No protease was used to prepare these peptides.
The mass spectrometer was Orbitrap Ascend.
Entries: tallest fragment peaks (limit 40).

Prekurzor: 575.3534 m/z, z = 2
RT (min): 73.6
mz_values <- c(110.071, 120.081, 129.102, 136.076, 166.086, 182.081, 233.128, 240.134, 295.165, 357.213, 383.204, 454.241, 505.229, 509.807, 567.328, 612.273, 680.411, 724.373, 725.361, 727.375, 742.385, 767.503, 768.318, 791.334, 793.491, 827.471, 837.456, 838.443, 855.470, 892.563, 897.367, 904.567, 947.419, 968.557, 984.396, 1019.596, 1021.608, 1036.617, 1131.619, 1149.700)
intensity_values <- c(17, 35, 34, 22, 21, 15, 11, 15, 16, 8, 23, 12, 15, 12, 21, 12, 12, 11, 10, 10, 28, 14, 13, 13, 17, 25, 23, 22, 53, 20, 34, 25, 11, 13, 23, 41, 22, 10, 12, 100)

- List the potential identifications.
  KEVLLLAHNL (firm, 99%)

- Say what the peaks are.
  110.071	Imm-H
240.134	b2-H2O
357.213	b3
383.204	y3
454.241	y4
509.807	b9++
567.328	y5
680.411	y6
767.503	b7
793.491	y7
892.563	y8
904.567	b8
1021.608	y9
1149.700	parent

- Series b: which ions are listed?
  b3, b7, b8 and b9.

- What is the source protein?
  Cell adhesion molecule CEACAM6 (CEACAM6, P40199), residues 49 to 58.